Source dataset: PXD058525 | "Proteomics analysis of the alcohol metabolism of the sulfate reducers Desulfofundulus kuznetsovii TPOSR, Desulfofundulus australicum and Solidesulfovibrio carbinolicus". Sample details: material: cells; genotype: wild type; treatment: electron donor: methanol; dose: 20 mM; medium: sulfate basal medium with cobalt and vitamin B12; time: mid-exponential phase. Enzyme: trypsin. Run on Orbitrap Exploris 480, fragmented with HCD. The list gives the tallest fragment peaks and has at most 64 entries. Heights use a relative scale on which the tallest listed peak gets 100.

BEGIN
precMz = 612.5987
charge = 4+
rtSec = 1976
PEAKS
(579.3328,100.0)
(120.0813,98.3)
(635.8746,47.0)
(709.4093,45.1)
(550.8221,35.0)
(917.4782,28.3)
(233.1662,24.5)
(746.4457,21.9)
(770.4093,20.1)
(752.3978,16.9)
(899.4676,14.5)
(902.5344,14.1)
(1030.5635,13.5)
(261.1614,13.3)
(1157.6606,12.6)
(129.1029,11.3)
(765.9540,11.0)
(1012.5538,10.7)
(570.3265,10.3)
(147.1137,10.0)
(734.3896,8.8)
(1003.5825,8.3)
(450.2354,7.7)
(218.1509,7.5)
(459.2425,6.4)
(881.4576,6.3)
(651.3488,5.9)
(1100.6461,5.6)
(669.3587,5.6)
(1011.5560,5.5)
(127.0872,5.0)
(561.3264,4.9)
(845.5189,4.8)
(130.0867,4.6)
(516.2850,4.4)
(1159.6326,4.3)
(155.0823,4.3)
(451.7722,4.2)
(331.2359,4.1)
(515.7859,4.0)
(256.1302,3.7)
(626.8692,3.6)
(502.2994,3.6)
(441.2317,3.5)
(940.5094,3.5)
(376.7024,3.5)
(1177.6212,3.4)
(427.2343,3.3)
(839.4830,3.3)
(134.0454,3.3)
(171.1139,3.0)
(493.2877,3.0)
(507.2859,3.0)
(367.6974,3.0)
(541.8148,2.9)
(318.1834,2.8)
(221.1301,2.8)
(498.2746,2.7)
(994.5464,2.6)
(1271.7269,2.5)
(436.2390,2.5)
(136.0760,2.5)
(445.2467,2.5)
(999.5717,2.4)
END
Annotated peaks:
- imm(F), 120.08
- internal-GP-CO, 127.09
- y1-H2O, 129.10
- y1-NH3, 130.09
- y1, 147.11
- internal-GP, 155.08
- internal-VA, 171.11
- y2, 218.15
- internal-FL-CO, 233.17
- internal-GPT, 256.13
- internal-FL, 261.16
- internal-FLG, 318.18
- y3, 331.24
- b8-H2O^2, 376.70
- b9-H2O^2, 450.24
- y9^2, 451.77
- b9^2, 459.24
- y10-H2O^2, 493.29
- y10^2, 502.30
- b10^2, 515.79
- internal-PVATF, 516.29
- y11-H2O^2, 541.81
- y11^2, 550.82
- y5, 561.33
- y12-H2O^2, 570.33
- y12^2, 579.33
- y13-H2O^2, 626.87
- y13^2, 635.87
- b7-H2O, 651.35
- b7, 669.36
- y14^2, 709.41
- y7, 746.45
- b8-H2O, 752.40
- y15^2, 765.95
- b8, 770.41
- y16^2, 839.48
- y8, 845.52
- b9-H2O, 899.47
- y9, 902.53
- b9, 917.48
- b20^2, 994.55
- y10, 1003.58
- b10-H2O, 1012.55
- b10, 1030.56
- y11, 1100.65
- y12, 1157.66
- b11, 1177.62
Assignment: EGSKPVATFLFLGPTGVGKTELAK, probability 0.99
Formula: C113H183N27O33; Calculated monoisotopic mass: 2446.3472 Da; Intensity explained: 92%; Backbone bonds with an ion: 16 of 23; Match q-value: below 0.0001; Protein match: Clp protease ClpC (C3Y92_06035, A0A4P6HI48); Precursor neutral mass: 2446.366 Da